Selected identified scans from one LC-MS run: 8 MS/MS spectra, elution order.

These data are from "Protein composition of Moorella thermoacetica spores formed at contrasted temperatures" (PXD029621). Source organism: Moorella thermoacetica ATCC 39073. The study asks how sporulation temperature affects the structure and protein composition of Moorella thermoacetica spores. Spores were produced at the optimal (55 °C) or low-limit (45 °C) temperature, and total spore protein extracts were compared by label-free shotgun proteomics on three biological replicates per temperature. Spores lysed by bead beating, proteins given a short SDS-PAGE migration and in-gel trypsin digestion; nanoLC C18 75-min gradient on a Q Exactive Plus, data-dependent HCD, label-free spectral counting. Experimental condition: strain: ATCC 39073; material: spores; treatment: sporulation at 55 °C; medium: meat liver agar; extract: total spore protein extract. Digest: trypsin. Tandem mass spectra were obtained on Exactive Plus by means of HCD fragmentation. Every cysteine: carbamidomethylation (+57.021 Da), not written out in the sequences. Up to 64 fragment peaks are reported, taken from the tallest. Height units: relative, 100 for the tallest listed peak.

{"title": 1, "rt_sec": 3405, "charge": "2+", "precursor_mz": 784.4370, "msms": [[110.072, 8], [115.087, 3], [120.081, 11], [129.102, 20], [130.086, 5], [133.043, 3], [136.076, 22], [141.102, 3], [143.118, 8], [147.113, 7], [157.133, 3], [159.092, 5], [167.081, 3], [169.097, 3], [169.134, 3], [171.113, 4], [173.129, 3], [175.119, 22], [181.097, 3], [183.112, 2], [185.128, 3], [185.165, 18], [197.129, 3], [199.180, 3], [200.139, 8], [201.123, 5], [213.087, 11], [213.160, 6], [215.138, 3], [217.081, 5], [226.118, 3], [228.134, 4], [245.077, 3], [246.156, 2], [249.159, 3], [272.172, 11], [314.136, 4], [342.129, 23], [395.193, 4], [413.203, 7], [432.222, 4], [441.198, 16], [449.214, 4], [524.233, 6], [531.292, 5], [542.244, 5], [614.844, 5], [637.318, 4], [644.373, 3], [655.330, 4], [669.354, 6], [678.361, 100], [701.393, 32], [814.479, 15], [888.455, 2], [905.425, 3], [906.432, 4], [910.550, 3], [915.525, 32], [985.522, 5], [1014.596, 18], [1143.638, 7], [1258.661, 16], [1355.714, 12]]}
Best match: LVPDEVTIGLVQER - 99%
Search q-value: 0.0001
Fragment ions:
| m/z | ion |
|---|---|
| 143.118 | internal-IG-CO |
| 169.134 | internal-VP-CO |
| 171.113 | internal-IG |
| 173.129 | internal-VT-CO |
| 175.119 | y1 |
| 183.112 | internal-VT-H2O |
| 185.165 | a2 |
| 197.129 | internal-VP |
| 200.139 | internal-VQ-CO |
| 201.123 | internal-VT |
| 213.087 | internal-PD |
| 213.160 | b2 |
| 215.138 | internal-TI |
| 217.081 | internal-DE-CO |
| 228.134 | internal-VQ |
| 245.077 | internal-DE |
| 342.129 | internal-PDE |
| 432.222 | y3 |
| 441.198 | internal-VPDE |
| 531.292 | y4 |
| 542.244 | internal-PDEVT |
| 644.373 | y5 |
| 655.330 | internal-PDEVTI |
| 669.354 | y12-H2O 2+ |
| 678.361 | y12 2+ |
| 701.393 | y6 |
| 814.479 | y7 |
| 915.525 | y8 |
| 1014.596 | y9 |
| 1143.638 | y10 |
| 1258.661 | y11 |
| 1355.714 | y12 |

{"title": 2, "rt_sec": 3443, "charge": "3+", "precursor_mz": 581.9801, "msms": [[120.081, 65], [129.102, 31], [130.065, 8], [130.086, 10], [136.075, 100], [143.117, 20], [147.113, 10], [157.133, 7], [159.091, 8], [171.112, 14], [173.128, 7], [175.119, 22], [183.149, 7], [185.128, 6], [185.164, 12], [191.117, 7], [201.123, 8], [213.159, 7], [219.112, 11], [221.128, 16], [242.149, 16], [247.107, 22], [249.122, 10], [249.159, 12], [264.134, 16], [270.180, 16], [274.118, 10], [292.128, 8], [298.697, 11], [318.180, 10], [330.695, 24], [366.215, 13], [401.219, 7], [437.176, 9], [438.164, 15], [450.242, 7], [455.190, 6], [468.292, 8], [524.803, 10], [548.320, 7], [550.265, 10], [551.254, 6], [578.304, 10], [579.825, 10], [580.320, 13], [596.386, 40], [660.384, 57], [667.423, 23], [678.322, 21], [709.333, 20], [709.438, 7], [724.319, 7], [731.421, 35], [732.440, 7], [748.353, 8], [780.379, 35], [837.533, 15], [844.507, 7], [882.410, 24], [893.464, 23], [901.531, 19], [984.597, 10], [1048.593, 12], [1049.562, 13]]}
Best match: QYYLQFGIAPM(+15.99)IRK - 99%
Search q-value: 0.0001
Fragment ions:
| m/z | ion |
|---|---|
| 120.081 | immonium F |
| 129.102 | y1-H2O |
| 130.086 | y1-NH3 |
| 136.075 | immonium Y |
| 143.117 | internal-GI-CO |
| 147.113 | y1 |
| 157.133 | internal-IA-CO |
| 171.112 | internal-GI |
| 185.128 | internal-IA |
| 242.149 | internal-LQ |
| 264.134 | a2 |
| 274.118 | b2-H2O |
| 292.128 | b2 |
| 298.697 | y5-CH4SO 2+ |
| 318.180 | internal-FGI |
| 330.695 | y5 2+ |
| 366.215 | y6 2+ |
| 437.176 | b3-H2O |
| 438.164 | b3-NH3 |
| 455.190 | b3 |
| 524.803 | y9 2+ |
| 550.265 | b4-H2O |
| 551.254 | b4-NH3 |
| 580.320 | y10-NH3 2+ |
| 596.386 | y5-CH4SO |
| 660.384 | y5 |
| 667.423 | y6-CH4SO |
| 678.322 | b5-H2O |
| 731.421 | y6 |
| 837.533 | y8-CH4SO |
| 844.507 | y7 |
| 882.410 | b7-H2O |
| 901.531 | y8 |
| 984.597 | y9-CH4SO |
| 1048.593 | y9 |

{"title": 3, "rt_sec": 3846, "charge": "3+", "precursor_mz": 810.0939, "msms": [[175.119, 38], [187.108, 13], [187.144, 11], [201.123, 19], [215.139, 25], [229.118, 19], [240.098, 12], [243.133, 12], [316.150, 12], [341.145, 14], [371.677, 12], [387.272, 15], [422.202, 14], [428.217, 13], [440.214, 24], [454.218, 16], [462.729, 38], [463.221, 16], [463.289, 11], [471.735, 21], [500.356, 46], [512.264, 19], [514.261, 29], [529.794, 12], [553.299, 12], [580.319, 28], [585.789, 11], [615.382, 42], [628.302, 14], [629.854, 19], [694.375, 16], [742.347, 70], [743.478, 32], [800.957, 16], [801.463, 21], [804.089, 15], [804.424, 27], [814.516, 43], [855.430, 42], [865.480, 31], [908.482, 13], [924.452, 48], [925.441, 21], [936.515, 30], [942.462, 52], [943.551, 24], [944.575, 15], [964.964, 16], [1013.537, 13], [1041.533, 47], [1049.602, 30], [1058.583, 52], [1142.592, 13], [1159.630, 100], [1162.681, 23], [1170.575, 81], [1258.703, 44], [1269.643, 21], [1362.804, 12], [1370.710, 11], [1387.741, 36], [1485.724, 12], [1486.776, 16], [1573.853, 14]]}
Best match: RLEDNNLSVEVTDEAKDILVR - 99%
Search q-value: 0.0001
Fragment ions:
| m/z | ion |
|---|---|
| 175.119 | y1 |
| 187.108 | internal-SV |
| 201.123 | internal-LS |
| 215.139 | internal-LE-CO |
| 229.118 | internal-VE |
| 243.133 | internal-LE |
| 316.150 | internal-SVE |
| 371.677 | b6 2+ |
| 387.272 | y3 |
| 428.217 | b7 2+ |
| 462.729 | b8-H2O 2+ |
| 463.221 | b8-NH3 2+ |
| 471.735 | b8 2+ |
| 500.356 | y4 |
| 512.264 | b9-H2O 2+ |
| 514.261 | b4 |
| 529.794 | y9 2+ |
| 580.319 | y10 2+ |
| 585.789 | b10 2+ |
| 615.382 | y5 |
| 628.302 | b5 |
| 629.854 | y11 2+ |
| 694.375 | y12 2+ |
| 742.347 | b6 |
| 743.478 | y6 |
| 804.089 | precursor-H2O 3+ |
| 804.424 | precursor-NH3 3+ |
| 814.516 | y7 |
| 855.430 | b7 |
| 924.452 | b8-H2O |
| 925.441 | b8-NH3 |
| 942.462 | b8 |
| 943.551 | y8 |
| 964.964 | b17 2+ |
| 1013.537 | a9 |
| 1041.533 | b9 |
| 1058.583 | y9 |
| 1159.630 | y10 |
| 1170.575 | b10 |
| 1258.703 | y11 |
| 1269.643 | b11 |
| 1387.741 | y12 |
| 1485.724 | b13 |
| 1573.853 | y14 |
Probable co-eluting peptide: QQTVILAGGLLNYTK (2+), giving y8 865.480, y9 936.515, y10 1049.602, y11 1162.681, y13 1362.804

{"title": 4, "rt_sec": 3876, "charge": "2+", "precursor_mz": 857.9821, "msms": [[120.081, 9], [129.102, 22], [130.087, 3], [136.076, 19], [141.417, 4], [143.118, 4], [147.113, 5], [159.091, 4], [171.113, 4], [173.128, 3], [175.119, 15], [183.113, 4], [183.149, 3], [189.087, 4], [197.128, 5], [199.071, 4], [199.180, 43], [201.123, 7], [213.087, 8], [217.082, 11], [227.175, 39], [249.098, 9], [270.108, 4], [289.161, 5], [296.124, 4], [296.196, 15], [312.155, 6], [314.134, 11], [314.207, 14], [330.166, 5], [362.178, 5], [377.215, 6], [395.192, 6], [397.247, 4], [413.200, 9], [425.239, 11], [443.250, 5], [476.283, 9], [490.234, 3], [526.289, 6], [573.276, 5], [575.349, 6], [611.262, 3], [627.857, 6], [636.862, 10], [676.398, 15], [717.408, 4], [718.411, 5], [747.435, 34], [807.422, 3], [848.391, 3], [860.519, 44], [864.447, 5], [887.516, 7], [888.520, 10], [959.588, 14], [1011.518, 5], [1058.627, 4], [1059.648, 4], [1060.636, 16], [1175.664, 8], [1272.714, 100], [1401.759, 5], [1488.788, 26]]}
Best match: ILSEPDTVIATVVTTR - 99%
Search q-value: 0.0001
Fragment ions:
| m/z | ion |
|---|---|
| 173.128 | internal-LS-CO |
| 175.119 | y1 |
| 183.113 | internal-LS-H2O |
| 189.087 | internal-SE-CO |
| 199.071 | internal-SE-H2O |
| 199.180 | a2 |
| 201.123 | internal-LS |
| 213.087 | internal-PD |
| 217.082 | internal-SE |
| 227.175 | b2 |
| 296.124 | internal-SEP-H2O |
| 296.196 | b3-H2O |
| 312.155 | internal-LSE-H2O |
| 314.134 | internal-SEP |
| 314.207 | b3 |
| 330.166 | internal-LSE |
| 377.215 | y3 |
| 413.200 | internal-PDTV |
| 425.239 | b4-H2O |
| 443.250 | b4 |
| 476.283 | y4 |
| 526.289 | internal-PDTVI |
| 575.349 | y5 |
| 627.857 | y12-H2O 2+ |
| 636.862 | y12 2+ |
| 676.398 | y6 |
| 747.435 | y7 |
| 860.519 | y8 |
| 959.588 | y9 |
| 1060.636 | y10 |
| 1175.664 | y11 |
| 1272.714 | y12 |
| 1401.759 | y13 |
| 1488.788 | y14 |

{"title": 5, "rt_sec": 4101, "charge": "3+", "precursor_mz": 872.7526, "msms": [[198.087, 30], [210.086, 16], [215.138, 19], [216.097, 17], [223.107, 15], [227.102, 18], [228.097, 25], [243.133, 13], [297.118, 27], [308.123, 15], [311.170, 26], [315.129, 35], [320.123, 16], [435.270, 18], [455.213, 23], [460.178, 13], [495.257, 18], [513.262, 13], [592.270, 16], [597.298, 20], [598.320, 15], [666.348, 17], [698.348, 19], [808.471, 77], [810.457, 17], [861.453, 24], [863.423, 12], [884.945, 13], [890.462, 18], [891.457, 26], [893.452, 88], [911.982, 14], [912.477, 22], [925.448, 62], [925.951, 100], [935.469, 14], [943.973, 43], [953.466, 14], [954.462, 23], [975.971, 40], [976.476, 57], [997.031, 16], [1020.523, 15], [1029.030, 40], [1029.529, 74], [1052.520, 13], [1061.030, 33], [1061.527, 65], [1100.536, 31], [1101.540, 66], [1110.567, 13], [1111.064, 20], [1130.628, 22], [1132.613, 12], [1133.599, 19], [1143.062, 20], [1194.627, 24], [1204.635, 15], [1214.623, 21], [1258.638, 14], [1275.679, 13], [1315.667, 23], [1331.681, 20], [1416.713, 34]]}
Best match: ASSSYGLTPELDHGM(+15.99)M(+15.99)VPLYFLR - 90%
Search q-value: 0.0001
Fragment ions:
| m/z | ion |
|---|---|
| 228.097 | b3-H2O |
| 315.129 | b4-H2O |
| 435.270 | y3 |
| 666.348 | y11-CH4SO 2+ |
| 698.348 | y11 2+ |
| 808.471 | y6 |
| 893.452 | y15-CH4SO 2+ |
| 925.448 | y15 2+ |
| 925.951 | y15 2+ 13C |
| 943.973 | y16-CH4SO 2+ |
| 975.971 | y16 2+ |
| 976.476 | y16 2+ 13C |
| 1029.030 | y18-CH4SO 2+ |
| 1029.529 | y18-CH4SO 2+ 13C |
| 1052.520 | y18-NH3 2+ |
| 1061.030 | y18 2+ |
| 1061.527 | y18 2+ 13C |
| 1194.627 | y10-CH4SO |
| 1258.638 | y10 |

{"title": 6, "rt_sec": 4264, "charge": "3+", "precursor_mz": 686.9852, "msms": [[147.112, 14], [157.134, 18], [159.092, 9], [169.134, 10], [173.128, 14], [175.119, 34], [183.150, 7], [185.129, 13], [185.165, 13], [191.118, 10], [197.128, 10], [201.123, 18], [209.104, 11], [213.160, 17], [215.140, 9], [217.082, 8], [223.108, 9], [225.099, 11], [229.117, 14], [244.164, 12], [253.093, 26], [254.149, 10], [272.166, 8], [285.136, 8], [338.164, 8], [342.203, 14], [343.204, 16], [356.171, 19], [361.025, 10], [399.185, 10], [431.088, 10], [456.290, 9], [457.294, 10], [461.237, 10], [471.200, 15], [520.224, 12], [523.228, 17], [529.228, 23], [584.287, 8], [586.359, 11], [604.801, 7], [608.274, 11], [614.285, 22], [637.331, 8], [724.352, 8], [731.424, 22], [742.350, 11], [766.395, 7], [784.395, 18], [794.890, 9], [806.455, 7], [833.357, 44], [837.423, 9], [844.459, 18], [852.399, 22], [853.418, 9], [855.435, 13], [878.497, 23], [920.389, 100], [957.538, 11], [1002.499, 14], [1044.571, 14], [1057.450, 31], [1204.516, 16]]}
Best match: FAHDLASLFHSFYTSCR - 99%
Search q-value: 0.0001
Fragment ions:
| m/z | ion |
|---|---|
| 157.134 | internal-LA-CO |
| 173.128 | internal-SL-CO |
| 175.119 | y1 |
| 185.129 | internal-LA |
| 191.118 | a2 |
| 201.123 | internal-SL |
| 209.104 | internal-AH |
| 225.099 | internal-HS |
| 229.117 | internal-DL |
| 253.093 | internal-HD |
| 285.136 | internal-FH |
| 338.164 | b3-H2O |
| 356.171 | b3 |
| 471.200 | b4 |
| 520.224 | y8-H2O 2+ |
| 523.228 | y4 |
| 529.228 | y8 2+ |
| 584.287 | b5 |
| 604.801 | b11-H2O 2+ |
| 614.285 | y15 3+ |
| 742.350 | b7 |
| 794.890 | y13 2+ |
| 833.357 | y6 |
| 837.423 | b8-H2O |
| 852.399 | y14 2+ |
| 855.435 | b8 |
| 920.389 | y7 |
| 1002.499 | b9 |
| 1057.450 | y8 |
| 1204.516 | y9 |

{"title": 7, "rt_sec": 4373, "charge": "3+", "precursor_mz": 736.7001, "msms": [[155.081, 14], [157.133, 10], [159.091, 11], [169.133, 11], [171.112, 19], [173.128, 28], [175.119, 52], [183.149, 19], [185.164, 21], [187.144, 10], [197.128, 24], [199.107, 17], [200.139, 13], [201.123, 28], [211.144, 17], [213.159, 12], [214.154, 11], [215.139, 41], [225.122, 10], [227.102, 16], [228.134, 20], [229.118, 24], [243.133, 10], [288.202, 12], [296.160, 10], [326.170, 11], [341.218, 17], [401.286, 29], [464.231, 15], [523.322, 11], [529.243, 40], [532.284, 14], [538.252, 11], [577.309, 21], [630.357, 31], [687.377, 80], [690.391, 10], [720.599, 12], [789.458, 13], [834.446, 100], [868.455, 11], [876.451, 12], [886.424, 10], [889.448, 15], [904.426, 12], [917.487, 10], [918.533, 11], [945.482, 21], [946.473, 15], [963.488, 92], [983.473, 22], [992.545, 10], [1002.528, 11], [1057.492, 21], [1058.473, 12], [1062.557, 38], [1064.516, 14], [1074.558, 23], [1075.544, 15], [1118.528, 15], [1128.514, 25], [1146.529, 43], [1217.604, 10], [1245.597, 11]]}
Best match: EIDFRGWNGAVEFGNDLIR - 99%
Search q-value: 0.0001
Fragment ions:
| m/z | ion |
|---|---|
| 159.091 | immonium W |
| 171.112 | internal-AV |
| 175.119 | y1 |
| 201.123 | internal-ID-CO |
| 215.139 | a2 |
| 225.122 | b2-H2O |
| 228.134 | internal-GAV |
| 229.118 | internal-ID |
| 243.133 | b2 |
| 288.202 | y2 |
| 401.286 | y3 |
| 529.243 | b9-H2O 2+ |
| 532.284 | internal-IDFR |
| 538.252 | b9 2+ |
| 630.357 | y5 |
| 687.377 | y6 |
| 834.446 | y7 |
| 886.424 | b7-H2O |
| 904.426 | b7 |
| 945.482 | y8-H2O |
| 963.488 | y8 |
| 983.473 | y17 2+ |
| 1057.492 | b9-H2O |
| 1058.473 | b9-NH3 |
| 1062.557 | y9 |
| 1118.528 | a10 |
| 1128.514 | b10-H2O |
| 1146.529 | b10 |
| 1217.604 | a11 |
| 1245.597 | b11 |

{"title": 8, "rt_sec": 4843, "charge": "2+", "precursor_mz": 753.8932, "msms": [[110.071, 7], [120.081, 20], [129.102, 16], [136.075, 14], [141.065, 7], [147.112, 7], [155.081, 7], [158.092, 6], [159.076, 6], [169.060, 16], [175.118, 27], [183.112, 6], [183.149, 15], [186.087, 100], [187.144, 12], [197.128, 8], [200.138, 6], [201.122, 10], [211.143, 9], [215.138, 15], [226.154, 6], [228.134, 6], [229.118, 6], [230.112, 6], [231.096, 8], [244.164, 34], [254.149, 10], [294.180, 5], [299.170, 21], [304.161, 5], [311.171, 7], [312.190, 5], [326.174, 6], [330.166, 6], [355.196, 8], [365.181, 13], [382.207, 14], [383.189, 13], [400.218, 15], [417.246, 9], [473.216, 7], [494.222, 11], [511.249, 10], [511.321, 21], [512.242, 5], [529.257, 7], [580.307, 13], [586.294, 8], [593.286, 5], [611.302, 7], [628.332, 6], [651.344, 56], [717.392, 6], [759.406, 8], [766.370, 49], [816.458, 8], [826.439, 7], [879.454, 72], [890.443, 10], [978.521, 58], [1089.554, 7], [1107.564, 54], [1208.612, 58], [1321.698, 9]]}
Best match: ANLTEVIDAYLER - 99%
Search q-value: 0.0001
Fragment ions:
| m/z | ion |
|---|---|
| 136.075 | immonium Y |
| 158.092 | a2 |
| 169.060 | b2-NH3 |
| 175.118 | y1 |
| 186.087 | b2 |
| 187.144 | internal-LT-CO |
| 197.128 | internal-LT-H2O |
| 200.138 | internal-NL-CO |
| 215.138 | internal-LT |
| 228.134 | internal-NL |
| 229.118 | internal-EV |
| 231.096 | internal-TE |
| 299.170 | b3 |
| 304.161 | y2 |
| 330.166 | internal-TEV |
| 382.207 | b4-H2O |
| 383.189 | b4-NH3 |
| 400.218 | b4 |
| 417.246 | y3 |
| 511.249 | b5-H2O |
| 529.257 | b5 |
| 580.307 | y4 |
| 611.302 | b6-NH3 |
| 628.332 | b6 |
| 651.344 | y5 |
| 766.370 | y6 |
| 879.454 | y7 |
| 978.521 | y8 |
| 1089.554 | y9-H2O |
| 1107.564 | y9 |
| 1208.612 | y10 |
| 1321.698 | y11 |
Probable co-eluting peptide: LSAGAGFIVPITGAIMTM(+15.99)PGLPK (3+), giving y1 147.112, b2 201.122, y2 244.164, y5 511.321, b8 717.392, y7 759.406, b9 816.458, y8 890.443